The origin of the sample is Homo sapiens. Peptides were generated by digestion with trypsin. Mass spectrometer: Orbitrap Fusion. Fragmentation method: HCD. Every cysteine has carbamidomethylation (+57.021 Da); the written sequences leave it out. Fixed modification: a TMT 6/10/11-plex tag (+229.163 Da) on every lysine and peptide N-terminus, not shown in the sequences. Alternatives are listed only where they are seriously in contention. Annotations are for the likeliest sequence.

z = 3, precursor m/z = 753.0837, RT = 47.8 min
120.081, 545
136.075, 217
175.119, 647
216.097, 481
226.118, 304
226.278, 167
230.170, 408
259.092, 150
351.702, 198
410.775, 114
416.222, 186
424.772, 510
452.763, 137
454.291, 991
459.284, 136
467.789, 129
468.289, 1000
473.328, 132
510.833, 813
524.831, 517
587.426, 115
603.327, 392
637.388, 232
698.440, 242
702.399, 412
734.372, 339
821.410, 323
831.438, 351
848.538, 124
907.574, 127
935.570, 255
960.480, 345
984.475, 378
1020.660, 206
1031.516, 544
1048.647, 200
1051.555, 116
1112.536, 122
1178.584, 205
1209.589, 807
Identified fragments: {"imm. F": 120.081, "imm. Y": 136.075, "y1+": 175.119, "int(PQ)": 226.118, "whole tag": 230.170, "b3++": 424.772, "b4-H2O++": 459.284, "b4++": 468.289, "b5++": 524.831, "b1+": 587.426, "b7++": 637.388, "y7+": 821.410, "b3+": 848.538, "a4+": 907.574, "b4+": 935.570, "y8+": 984.475, "a5+": 1020.660, "b5+": 1048.647, "y9+": 1112.536, "y10+": 1209.589}
Peptide call: KFNSLPQYSPVTFDR
Estimated confidence: 0.99
Elemental formula: C99[13C]8H163N23[15N]2O28
Explained intensity: 53%
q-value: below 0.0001
Protein: HMG box transcription factor BBX (BBX, Q8WY36)
Position in protein: 696-710
Organism: Homo sapiens
Order taken from the database: F2-N3, S9-D14